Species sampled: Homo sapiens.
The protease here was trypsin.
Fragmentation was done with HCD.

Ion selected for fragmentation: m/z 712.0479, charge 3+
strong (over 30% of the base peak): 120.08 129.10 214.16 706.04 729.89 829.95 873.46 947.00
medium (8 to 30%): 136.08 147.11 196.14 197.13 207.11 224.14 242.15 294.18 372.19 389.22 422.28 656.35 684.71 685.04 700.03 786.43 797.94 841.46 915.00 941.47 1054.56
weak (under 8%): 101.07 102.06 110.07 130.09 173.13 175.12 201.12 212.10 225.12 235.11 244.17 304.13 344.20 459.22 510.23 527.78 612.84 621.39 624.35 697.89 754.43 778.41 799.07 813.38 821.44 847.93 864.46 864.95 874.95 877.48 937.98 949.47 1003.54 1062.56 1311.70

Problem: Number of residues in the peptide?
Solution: The peptide is 18 residues long.

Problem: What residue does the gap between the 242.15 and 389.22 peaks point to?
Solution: The spacing of 147.07 matches phenylalanine (F), whose residue mass is 147.07.

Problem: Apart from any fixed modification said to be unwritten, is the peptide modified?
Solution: Yes. Modification(s): oxidation on M14.

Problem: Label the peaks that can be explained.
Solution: immonium F = 120.08, parent-H2O+++ = 706.04, y16++ = 947.00, y15++ = 873.46, a2 = 214.16, y1-H2O = 129.10, y14++ = 829.95, y12++ = 729.89, y13++ = 786.43, b2 = 242.15, b3-NH3 = 372.19, b2-H2O = 224.14, y15-CH4SO++ = 841.46, y16-CH4SO++ = 915.00, y11++ = 656.35, y3 = 422.28, y2 = 294.18, internal-FS-CO = 207.11, y14-CH4SO++ = 797.94, y1 = 147.11, y8 = 1054.56, y7 = 941.47, b3 = 389.22, y6 = 813.38, y16-H2O++ = 937.98, y12-CH4SO++ = 697.89, a1 = 101.07, y1-NH3 = 130.09, internal-FS = 235.11, b4-NH3 = 459.22, b2-NH3 = 225.12, y11-CH4SO++ = 624.35, y10++ = 612.84, y15-H2O++ = 864.46, y13-CH4SO++ = 754.43, internal-SL = 201.12, y14-NH3++ = 821.44, b9-H2O = 949.47, y17++ = 1003.54, y15-NH3++ = 864.95, b15-H2O++ = 847.93, y11 = 1311.70, b10-H2O = 1062.56, immonium E = 102.06, internal-SL-CO = 173.13, y8++ = 527.78, y7-CH4SO = 877.48

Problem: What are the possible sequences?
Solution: QLFSSLFSGILKEM[+15.9949]DKFK
Certainty: 99%
Other candidates: none close

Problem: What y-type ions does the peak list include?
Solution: y1, y2, y3, y6, y7, y8, y10, y11, y12, y13, y14, y15, y16 and y17.

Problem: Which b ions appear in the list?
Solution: b2 and b3.

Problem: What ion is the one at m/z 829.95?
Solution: m/z 829.95, ion y14++, the last 14 residues (SLFSGILKEMDKFK), charge 2+.